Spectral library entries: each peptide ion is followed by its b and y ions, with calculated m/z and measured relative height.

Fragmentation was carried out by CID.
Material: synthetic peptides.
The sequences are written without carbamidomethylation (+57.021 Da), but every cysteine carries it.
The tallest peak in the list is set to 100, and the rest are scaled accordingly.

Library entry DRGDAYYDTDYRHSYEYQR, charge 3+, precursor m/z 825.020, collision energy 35
[
m_z:258.114 i:1 label:b5++
m_z:272.135 i:1 label:b2
m_z:298.145 i:1 label:y4++
m_z:303.178 i:2 label:y2
m_z:329.157 i:1 label:b3
m_z:421.177 i:1 label:b7++
m_z:423.193 i:1 label:y6++
m_z:444.184 i:5 label:b4
m_z:466.241 i:5 label:y3
m_z:491.723 i:1 label:y7++
m_z:515.221 i:1 label:b5
m_z:529.215 i:1 label:b9++
m_z:569.773 i:1 label:y8++
m_z:595.283 i:1 label:y4
m_z:651.305 i:100 label:y9++
m_z:668.260 i:1 label:b11++
m_z:678.284 i:2 label:b6
m_z:708.818 i:1 label:y10++
m_z:746.310 i:4 label:b12++
m_z:758.347 i:2 label:y5
m_z:759.342 i:25 label:y11++
m_z:814.840 i:1 label:b13++
m_z:816.856 i:4 label:y12++
m_z:841.348 i:5 label:b7
m_z:845.379 i:3 label:y6
m_z:858.356 i:1 label:b14++
m_z:898.387 i:3 label:y13++
m_z:956.374 i:25 label:b8
m_z:979.919 i:3 label:y14++
m_z:982.438 i:9 label:y7
m_z:1004.409 i:8 label:b16++
m_z:1015.437 i:17 label:y15++
m_z:1057.422 i:7 label:b9
m_z:1072.951 i:1 label:y16++
m_z:1085.940 i:1 label:b17++
m_z:1101.462 i:9 label:y17++
m_z:1138.539 i:1 label:y8
m_z:1149.970 i:4 label:b18++
m_z:1172.449 i:46 label:b10
m_z:1179.512 i:1 label:y18++
m_z:1301.602 i:1 label:y9
m_z:1335.512 i:1 label:b11
m_z:1416.629 i:1 label:y10
m_z:1491.614 i:1 label:b12
]

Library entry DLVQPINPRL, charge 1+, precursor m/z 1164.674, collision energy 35
[
m_z:328.187 i:1 label:b3
m_z:385.256 i:3 label:y3
m_z:456.245 i:1 label:b4
m_z:499.299 i:1 label:y4
m_z:553.298 i:1 label:b5
m_z:612.383 i:1 label:y5
m_z:666.382 i:1 label:b6
m_z:709.436 i:5 label:y6
m_z:780.425 i:1 label:b7
m_z:837.494 i:2 label:y7
m_z:877.478 i:1 label:b8
m_z:936.562 i:12 label:y8
m_z:1033.579 i:16 label:b9
m_z:1049.647 i:100 label:y9
]

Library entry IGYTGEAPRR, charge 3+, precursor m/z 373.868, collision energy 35
[
m_z:171.113 i:6 label:b2
m_z:175.119 i:1 label:y1
m_z:214.640 i:1 label:y3++
m_z:250.159 i:5 label:y4++
m_z:314.680 i:1 label:y5++
m_z:331.220 i:1 label:y2
m_z:334.176 i:2 label:b3
m_z:343.191 i:7 label:y6++
m_z:393.714 i:16 label:y7++
m_z:428.273 i:1 label:y3
m_z:435.224 i:1 label:b4
m_z:473.243 i:1 label:b9++
m_z:475.246 i:39 label:y8++
m_z:492.245 i:1 label:b5
m_z:499.310 i:1 label:y4
m_z:503.757 i:100 label:y9++
m_z:621.288 i:1 label:b6
m_z:628.353 i:1 label:y5
m_z:685.374 i:1 label:y6
]

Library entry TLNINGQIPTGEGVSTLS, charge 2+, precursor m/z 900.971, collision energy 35
[
m_z:320.182 i:1 label:y3
m_z:329.182 i:1 label:b3
m_z:407.214 i:2 label:y4
m_z:442.266 i:1 label:b4
m_z:506.282 i:1 label:y5
m_z:556.309 i:1 label:b5
m_z:563.304 i:2 label:y6
m_z:613.330 i:1 label:b6
m_z:692.346 i:1 label:y7
m_z:741.389 i:9 label:b7
m_z:749.368 i:5 label:y8
m_z:854.473 i:65 label:b8
m_z:947.468 i:100 label:y10
m_z:951.526 i:1 label:b9
m_z:1052.573 i:5 label:b10
m_z:1060.552 i:14 label:y11
m_z:1109.595 i:1 label:b11
m_z:1188.611 i:1 label:y12
m_z:1238.638 i:5 label:b12
m_z:1245.632 i:3 label:y13
m_z:1295.659 i:1 label:b13
m_z:1359.675 i:3 label:y14
m_z:1394.727 i:8 label:b14
m_z:1472.759 i:1 label:y15
m_z:1481.759 i:1 label:b15
m_z:1582.807 i:1 label:b16
m_z:1586.802 i:1 label:y16
]

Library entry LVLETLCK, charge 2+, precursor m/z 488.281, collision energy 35
[
m_z:147.113 i:1 label:y1
m_z:213.160 i:30 label:b2
m_z:261.141 i:1 label:y4++
m_z:307.143 i:3 label:y2
m_z:326.244 i:5 label:b3
m_z:382.205 i:8 label:y6++
m_z:420.228 i:3 label:y3
m_z:455.286 i:4 label:b4
m_z:521.275 i:8 label:y4
m_z:556.334 i:1 label:b5
m_z:650.318 i:17 label:y5
m_z:669.418 i:1 label:b6
m_z:763.402 i:100 label:y6
m_z:829.449 i:2 label:b7
m_z:862.470 i:2 label:y7
]

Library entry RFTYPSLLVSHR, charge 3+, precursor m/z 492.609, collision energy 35
[
m_z:156.593 i:1 label:y2++
m_z:175.119 i:12 label:y1
m_z:200.109 i:3 label:y3++
m_z:203.116 i:1 label:b3++
m_z:249.643 i:11 label:y4++
m_z:304.177 i:1 label:b2
m_z:306.185 i:21 label:y5++
m_z:312.178 i:14 label:y2
m_z:333.174 i:3 label:b5++
m_z:362.727 i:14 label:y6++
m_z:376.690 i:7 label:b6++
m_z:399.210 i:100 label:y3
m_z:405.224 i:3 label:b3
m_z:406.243 i:1 label:y7++
m_z:433.232 i:10 label:b7++
m_z:454.769 i:14 label:y8++
m_z:489.774 i:1 label:b8++
m_z:498.278 i:77 label:y4
m_z:536.301 i:1 label:y9++
m_z:539.308 i:7 label:b9++
m_z:568.288 i:34 label:b4
m_z:582.824 i:4 label:b10++
m_z:586.825 i:1 label:y10++
m_z:611.362 i:75 label:y5
m_z:651.354 i:5 label:b11++
m_z:660.359 i:4 label:y11++
m_z:665.341 i:1 label:b5
m_z:724.446 i:11 label:y6
m_z:752.373 i:32 label:b6
m_z:811.478 i:7 label:y7
m_z:865.457 i:70 label:b7
m_z:908.531 i:1 label:y8
m_z:978.541 i:20 label:b8
m_z:1077.609 i:2 label:b9
m_z:1164.641 i:1 label:b10
]